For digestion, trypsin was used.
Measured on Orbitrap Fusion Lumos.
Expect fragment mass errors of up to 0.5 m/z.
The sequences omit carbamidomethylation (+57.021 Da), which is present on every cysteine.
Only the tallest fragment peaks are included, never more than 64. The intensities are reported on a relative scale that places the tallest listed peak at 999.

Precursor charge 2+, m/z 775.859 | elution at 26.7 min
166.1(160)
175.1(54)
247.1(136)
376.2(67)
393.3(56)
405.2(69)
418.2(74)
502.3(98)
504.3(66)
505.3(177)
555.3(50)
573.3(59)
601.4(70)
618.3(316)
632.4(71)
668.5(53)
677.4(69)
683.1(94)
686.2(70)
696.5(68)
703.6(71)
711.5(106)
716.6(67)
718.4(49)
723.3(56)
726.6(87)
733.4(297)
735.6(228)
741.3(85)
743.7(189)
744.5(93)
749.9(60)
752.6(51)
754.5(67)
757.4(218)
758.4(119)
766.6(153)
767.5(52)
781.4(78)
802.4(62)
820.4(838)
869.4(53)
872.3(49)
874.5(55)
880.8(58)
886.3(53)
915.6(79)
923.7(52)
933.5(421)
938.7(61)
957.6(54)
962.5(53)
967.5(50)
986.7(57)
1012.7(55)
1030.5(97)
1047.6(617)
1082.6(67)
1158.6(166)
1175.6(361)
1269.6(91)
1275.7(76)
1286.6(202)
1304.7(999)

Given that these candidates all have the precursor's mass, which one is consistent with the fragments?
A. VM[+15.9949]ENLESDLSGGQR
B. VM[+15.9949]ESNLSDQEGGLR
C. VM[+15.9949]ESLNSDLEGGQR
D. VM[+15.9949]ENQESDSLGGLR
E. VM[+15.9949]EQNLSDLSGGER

The answer is VM[+15.9949]EQNLSDLSGGER, option E.

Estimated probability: 99%
Fragment matches:
  1304.7 y12+
  820.4 y8+
  1047.6 y10+
  933.5 y9+
  1175.6 y11+
  618.3 y6+ or b5+
  733.4 y7+
  1286.6 y12-H2O+
  505.3 y5+
  1158.6 y11-NH3+
  247.1 b2+
  1030.5 y10-NH3+
  726.6 y13++
  418.2 y4+
  376.2 b3+
  504.3 b4+
  802.4 y8-H2O+
  175.1 y1+